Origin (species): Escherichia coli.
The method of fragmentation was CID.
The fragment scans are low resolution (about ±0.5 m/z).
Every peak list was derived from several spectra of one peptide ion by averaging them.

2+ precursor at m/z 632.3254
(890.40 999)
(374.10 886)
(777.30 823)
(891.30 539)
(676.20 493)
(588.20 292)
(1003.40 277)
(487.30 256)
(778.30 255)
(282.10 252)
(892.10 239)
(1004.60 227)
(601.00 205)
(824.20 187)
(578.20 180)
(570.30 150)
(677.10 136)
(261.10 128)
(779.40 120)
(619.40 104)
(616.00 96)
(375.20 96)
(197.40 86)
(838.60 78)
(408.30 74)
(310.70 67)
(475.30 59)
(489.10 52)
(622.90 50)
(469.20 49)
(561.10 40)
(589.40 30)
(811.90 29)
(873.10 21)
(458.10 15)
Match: M[+15.9949]LIITGPNM[+15.9949]GGK
Estimated probability: 99%
Modified residues: oxidation on M1 and oxidation on M9; Share of listed intensity explained: 74%; Backbone bonds with an ion: 5 of 11; From protein: DNA mismatch repair protein MutS (mutS, P23909); Species: Escherichia coli
Peak annotations: 261.10 (b2 or y3) | 374.10 (b3) | 375.20 (b3 isotope) | 408.30 (y4) | 469.20 (b4-H2O) | 487.30 (b4) | 570.30 (b5-H2O) | 588.20 (b5) | 619.40 (y6) | 676.20 (y7) | 677.10 (y7 isotope) | 777.30 (y8) | 778.30 (y8 isotope) | 838.60 (b8-H2O) | 890.40 (y9) | 891.30 (y9 isotope) | 1003.40 (y10 or b9)